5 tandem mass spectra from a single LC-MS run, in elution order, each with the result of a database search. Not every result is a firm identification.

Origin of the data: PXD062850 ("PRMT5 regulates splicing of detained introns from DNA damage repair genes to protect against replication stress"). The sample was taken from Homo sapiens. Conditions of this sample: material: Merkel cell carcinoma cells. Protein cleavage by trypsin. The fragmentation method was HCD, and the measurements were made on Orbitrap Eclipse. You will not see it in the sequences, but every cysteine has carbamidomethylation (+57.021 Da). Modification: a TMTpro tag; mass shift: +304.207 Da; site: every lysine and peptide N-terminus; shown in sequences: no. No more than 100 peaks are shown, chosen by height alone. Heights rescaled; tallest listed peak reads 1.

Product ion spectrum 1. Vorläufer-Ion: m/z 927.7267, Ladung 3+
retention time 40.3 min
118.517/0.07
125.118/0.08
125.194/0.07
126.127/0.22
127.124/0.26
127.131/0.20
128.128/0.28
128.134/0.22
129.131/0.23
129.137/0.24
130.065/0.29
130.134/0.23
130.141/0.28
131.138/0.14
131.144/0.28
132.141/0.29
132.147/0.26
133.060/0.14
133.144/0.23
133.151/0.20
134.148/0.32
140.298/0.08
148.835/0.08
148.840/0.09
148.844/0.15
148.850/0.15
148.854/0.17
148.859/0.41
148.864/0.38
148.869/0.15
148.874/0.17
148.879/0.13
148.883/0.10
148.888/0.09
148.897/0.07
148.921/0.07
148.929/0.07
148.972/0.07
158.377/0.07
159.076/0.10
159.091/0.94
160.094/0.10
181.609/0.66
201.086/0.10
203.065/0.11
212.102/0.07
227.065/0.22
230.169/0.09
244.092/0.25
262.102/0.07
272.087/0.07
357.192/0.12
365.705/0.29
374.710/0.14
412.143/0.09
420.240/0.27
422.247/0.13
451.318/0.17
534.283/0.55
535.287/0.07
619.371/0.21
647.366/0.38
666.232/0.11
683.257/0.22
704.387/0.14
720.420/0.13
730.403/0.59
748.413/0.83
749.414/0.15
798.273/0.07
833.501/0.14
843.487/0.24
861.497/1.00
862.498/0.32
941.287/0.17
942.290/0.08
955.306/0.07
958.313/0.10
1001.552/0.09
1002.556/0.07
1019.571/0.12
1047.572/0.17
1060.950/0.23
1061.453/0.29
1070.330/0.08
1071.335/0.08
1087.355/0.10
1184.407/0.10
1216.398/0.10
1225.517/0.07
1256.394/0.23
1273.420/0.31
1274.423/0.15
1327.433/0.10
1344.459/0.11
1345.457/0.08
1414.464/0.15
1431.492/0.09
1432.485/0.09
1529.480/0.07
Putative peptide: DNLTLWTSDSAGEECDAAEGAEN plus a sodium ion in place of a proton (+21.982 Da), site not determined - highly likely, 90%
From protein: 14-3-3 protein theta (YWHAQ, P27348)
Taxon: Homo sapiens
Peaks accounted for: y4 412.14; y7 683.26; y9 958.31; y10 1087.36; y11 1216.40; y12 1273.42; y13 1344.46; y14 1431.49; b1 420.24; b2 534.28; b3 647.37; b4 748.41; b5 861.50; b6 1047.57; y7-NH3 666.23; y9-NH3 941.29; y10-NH3 1070.33; y12-NH3 1256.39; y13-NH3 1327.43; y14-NH3 1414.46; y15-NH3 1529.48; b4-H2O 730.40; b5-H2O 843.49; a3 619.37; a4 720.42; a5 833.50; int SA 159.08; int AE 201.09; int SD 203.07; immonium W 159.09; reporter 126.13; reporter 127.12; reporter 127.13; reporter 128.13; reporter 128.13; reporter 129.13; reporter 129.14; reporter 130.13; reporter 130.14; reporter 131.14; reporter 131.14; reporter 132.14; reporter 132.15; reporter 133.14; reporter 133.15; reporter 134.15; immonium W isotope 160.09; b2 isotope 535.29; b4 isotope 749.41; b5 isotope 862.50; y9-NH3 isotope 942.29; y10-NH3 isotope 1071.34; y12 isotope 1274.42; y13 isotope 1345.46; y14 isotope 1432.49

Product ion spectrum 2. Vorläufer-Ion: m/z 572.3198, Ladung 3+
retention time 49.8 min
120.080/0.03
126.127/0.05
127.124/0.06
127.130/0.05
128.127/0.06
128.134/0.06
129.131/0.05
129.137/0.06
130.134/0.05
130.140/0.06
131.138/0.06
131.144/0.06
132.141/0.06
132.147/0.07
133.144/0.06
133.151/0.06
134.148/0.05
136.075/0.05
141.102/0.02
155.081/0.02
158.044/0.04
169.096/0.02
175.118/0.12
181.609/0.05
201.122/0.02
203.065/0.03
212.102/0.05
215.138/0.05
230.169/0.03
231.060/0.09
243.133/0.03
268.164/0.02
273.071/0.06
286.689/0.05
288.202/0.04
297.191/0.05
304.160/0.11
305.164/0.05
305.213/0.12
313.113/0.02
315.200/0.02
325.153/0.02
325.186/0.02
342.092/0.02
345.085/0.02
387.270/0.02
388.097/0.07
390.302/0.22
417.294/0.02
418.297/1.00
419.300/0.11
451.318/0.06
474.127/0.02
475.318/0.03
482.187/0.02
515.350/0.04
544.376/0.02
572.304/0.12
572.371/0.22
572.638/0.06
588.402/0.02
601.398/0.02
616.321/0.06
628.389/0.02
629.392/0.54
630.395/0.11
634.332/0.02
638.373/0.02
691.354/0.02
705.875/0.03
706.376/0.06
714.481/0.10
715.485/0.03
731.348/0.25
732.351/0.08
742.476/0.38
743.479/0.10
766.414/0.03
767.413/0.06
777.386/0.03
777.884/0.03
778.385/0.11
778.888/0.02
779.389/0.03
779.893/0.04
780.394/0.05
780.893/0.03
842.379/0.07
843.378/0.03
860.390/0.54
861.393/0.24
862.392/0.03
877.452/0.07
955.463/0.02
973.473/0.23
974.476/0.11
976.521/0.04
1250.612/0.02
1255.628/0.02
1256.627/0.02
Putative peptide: IPGGIIED[Dehydrated]SCVLR - about even, 55%; else IPGGIIEDS[Dehydrated]CVLR - less likely, 30%
The peaks do not settle the modification site.
From protein: T-complex protein 1 subunit gamma (CCT3, P49368)
Taxon: Homo sapiens
Peaks accounted for for the first candidate: y1 175.12; y2 288.20; y3 387.27; y5 634.33; y6 731.35; y7 860.39; y8 973.47; b1 418.30; b2 515.35; b4 629.39; b5 742.48; y5-H2O 616.32; y7-H2O 842.38; y8-H2O 955.46; a1 390.30; a3 544.38; a4 601.40; a5 714.48; int PG 155.08; int PGG 212.10; int IE-CO 215.14; int IE 243.13; int PGGI 325.19; int D[Dehydrated]SC 345.09; int ED[Dehydrated]SC 474.13; intact tag 305.21; reporter 126.13; reporter 127.12; reporter 127.13; reporter 128.13; reporter 128.13; reporter 129.13; reporter 129.14; reporter 130.13; reporter 130.14; reporter 131.14; reporter 131.14; reporter 132.14; reporter 132.15; reporter 133.14; reporter 133.15; reporter 134.15; b1 isotope 419.30; b4 isotope 630.40; a5 isotope 715.49; y6 isotope 732.35; b5 isotope 743.48; y7-H2O isotope 843.38; y7 isotope 861.39; y7 2nd isotope 862.39; y8 isotope 974.48

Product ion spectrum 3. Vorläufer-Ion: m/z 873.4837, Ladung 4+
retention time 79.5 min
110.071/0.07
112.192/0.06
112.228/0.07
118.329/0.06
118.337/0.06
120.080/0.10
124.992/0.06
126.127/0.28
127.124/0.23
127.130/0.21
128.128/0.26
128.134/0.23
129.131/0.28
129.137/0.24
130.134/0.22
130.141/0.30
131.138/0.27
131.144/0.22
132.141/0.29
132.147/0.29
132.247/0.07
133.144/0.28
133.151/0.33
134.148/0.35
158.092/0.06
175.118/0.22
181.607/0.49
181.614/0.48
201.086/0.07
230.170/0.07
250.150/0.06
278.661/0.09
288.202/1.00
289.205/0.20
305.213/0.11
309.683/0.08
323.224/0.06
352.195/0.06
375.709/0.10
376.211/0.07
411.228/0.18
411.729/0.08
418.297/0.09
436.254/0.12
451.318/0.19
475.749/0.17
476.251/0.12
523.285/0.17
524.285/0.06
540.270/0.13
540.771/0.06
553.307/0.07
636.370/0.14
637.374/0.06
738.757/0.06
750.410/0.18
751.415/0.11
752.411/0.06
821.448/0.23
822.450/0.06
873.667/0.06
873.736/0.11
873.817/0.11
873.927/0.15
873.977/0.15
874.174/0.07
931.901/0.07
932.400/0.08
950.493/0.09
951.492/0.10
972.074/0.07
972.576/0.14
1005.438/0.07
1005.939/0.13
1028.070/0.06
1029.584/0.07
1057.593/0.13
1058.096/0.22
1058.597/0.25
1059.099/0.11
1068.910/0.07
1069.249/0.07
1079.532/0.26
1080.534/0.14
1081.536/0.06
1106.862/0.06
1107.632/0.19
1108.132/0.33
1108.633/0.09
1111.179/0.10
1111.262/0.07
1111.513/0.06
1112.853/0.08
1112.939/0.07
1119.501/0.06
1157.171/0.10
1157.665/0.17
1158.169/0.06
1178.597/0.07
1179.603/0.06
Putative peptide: MSINAEEVVVGDLVEVKGGDRIPADLR at M+1 - highly likely, 90%
Modified residues: only the fixed ones
Calculated monoisotopic mass: 3488.9158 Da
Backbone bonds with an ion: 11 of 26
From protein: Sodium/potassium-transporting ATPase subunit alpha-1 (ATP1A1, P05023)
Taxon: Homo sapiens
Peaks accounted for: y1 175.12; y2 288.20; y17^2 1057.59; b1 436.25; b2 523.29; b3 636.37; b4 750.41; b5 821.45; b6 950.49; b7 1079.53; b8 1178.60; y1-NH3 158.09; y5-H2O 553.31; intact tag 305.21; reporter 126.13; reporter 127.12; reporter 127.13; reporter 128.13; reporter 128.13; reporter 129.13; reporter 129.14; reporter 130.13; reporter 130.14; reporter 131.14; reporter 131.14; reporter 132.14; reporter 132.15; reporter 133.14; reporter 133.15; reporter 134.15; y2 isotope 289.21; b2 isotope 524.29; b3 isotope 637.37; b4 isotope 751.42; b5 isotope 822.45; b6 isotope 951.49; y17^2 isotope 1058.10; y17^2 2nd isotope 1058.60; y17^2 3rd isotope 1059.10; b7 isotope 1080.53; b7 2nd isotope 1081.54; b8 isotope 1179.60

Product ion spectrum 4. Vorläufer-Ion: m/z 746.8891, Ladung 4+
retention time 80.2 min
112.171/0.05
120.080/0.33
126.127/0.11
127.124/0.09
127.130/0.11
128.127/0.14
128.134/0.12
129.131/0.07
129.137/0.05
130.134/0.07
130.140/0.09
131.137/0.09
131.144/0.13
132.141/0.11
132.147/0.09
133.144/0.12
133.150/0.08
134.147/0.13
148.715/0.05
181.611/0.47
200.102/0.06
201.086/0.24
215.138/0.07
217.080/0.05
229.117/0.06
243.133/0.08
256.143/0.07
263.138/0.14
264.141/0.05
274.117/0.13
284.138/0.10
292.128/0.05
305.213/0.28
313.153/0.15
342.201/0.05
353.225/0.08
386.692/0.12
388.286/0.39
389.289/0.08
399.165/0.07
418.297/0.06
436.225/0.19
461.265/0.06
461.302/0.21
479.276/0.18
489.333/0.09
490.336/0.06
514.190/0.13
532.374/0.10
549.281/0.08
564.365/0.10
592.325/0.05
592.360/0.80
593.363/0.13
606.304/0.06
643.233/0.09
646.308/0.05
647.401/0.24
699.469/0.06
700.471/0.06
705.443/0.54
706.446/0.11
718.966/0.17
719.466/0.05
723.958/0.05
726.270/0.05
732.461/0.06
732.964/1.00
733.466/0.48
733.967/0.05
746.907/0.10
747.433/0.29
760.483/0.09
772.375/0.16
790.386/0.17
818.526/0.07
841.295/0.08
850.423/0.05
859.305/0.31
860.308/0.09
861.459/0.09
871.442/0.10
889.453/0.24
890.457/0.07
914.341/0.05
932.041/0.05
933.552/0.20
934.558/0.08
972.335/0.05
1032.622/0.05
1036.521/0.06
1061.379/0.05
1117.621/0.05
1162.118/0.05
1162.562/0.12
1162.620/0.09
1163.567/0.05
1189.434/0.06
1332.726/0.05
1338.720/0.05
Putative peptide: SSILLDVKPWDDETDMAQLEA - almost certain, 99%
Modified residues: only the fixed ones
Calculated monoisotopic mass: 2983.5345 Da
Precursor mass error: -2.4 ppm
Backbone bonds with an ion: 9 of 20
From protein: Elongation factor 1-delta (EEF1D, P29692)
Taxon: Homo sapiens
Peaks accounted for: b2 479.28; b3 592.36; b4 705.44; b5 818.53; b6 933.55; b7 1032.62; b8^2 732.96; b11^2 932.04; b15^2 1162.12; y2-H2O 201.09; b2-H2O 461.27; b8-H2O^2 723.96; a3 564.37; int LLD 342.20; int PWD 399.17; int PWDD 514.19; int PWDDE 643.23; int DVK 647.40; int LDVK 760.48; intact tag 305.21; reporter 126.13; reporter 127.12; reporter 127.13; reporter 128.13; reporter 128.13; reporter 129.13; reporter 129.14; reporter 130.13; reporter 130.14; reporter 131.14; reporter 131.14; reporter 132.14; reporter 132.15; reporter 133.14; reporter 133.15; reporter 134.15; b3 isotope 593.36; b4 isotope 706.45; b8^2 isotope 733.47; b8^2 2nd isotope 733.97; b6 isotope 934.56; b15^2 isotope 1162.62

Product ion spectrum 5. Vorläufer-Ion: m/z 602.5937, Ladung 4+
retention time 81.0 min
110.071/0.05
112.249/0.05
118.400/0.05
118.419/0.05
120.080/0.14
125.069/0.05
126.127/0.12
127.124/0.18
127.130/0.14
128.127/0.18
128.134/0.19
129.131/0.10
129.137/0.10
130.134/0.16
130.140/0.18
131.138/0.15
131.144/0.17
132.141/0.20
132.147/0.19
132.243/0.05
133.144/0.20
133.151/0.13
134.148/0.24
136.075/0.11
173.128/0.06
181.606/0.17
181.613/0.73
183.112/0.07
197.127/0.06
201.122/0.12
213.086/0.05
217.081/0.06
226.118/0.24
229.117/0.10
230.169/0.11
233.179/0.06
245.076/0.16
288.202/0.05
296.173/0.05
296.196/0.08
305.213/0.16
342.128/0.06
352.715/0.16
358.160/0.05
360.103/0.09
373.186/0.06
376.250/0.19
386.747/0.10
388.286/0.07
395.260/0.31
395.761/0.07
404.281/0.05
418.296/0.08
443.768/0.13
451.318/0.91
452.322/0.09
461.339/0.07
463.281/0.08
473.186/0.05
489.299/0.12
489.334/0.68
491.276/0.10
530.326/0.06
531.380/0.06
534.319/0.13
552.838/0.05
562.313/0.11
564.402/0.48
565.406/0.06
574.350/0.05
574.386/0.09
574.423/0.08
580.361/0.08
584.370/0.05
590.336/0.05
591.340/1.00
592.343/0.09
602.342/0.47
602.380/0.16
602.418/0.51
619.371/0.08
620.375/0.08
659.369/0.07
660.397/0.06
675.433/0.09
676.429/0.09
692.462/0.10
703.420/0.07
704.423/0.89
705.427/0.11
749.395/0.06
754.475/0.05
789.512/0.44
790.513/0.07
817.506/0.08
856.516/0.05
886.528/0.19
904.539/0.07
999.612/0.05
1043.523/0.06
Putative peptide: SAAGIISLLDEDEPQLK - almost certain, 98%
Modified residues: only the fixed ones
Calculated monoisotopic mass: 2406.3503 Da
Precursor mass error: -1.9 ppm
Backbone bonds with an ion: 10 of 16
From protein: 26S proteasome non-ATPase regulatory subunit 1 (PSMD1, Q99460)
Taxon: Homo sapiens
Peaks accounted for: y1 451.32; y2 564.40; y3 692.46; y4 789.51; y4^2 395.26; b2 463.28; b3 534.32; b4 591.34; b5 704.42; b6 817.51; b7 904.54; y3-NH3 675.43; y4-NH3^2 386.75; b7-H2O 886.53; b8-H2O 999.61; a5 676.43; int IS-CO 173.13; int IS-H2O 183.11; int IS 201.12; int DE-CO 217.08; int PQ 226.12; int LD 229.12; int DE 245.08; int DEP 342.13; int LDE 358.16; int DED 360.10; int LDED 473.19; intact tag 305.21; reporter 126.13; reporter 127.12; reporter 127.13; reporter 128.13; reporter 128.13; reporter 129.13; reporter 129.14; reporter 130.13; reporter 130.14; reporter 131.14; reporter 131.14; reporter 132.14; reporter 132.15; reporter 133.14; reporter 133.15; reporter 134.15; y4^2 isotope 395.76; y1 isotope 452.32; y2 isotope 565.41; b4 isotope 592.34; b5 isotope 705.43; y4 isotope 790.51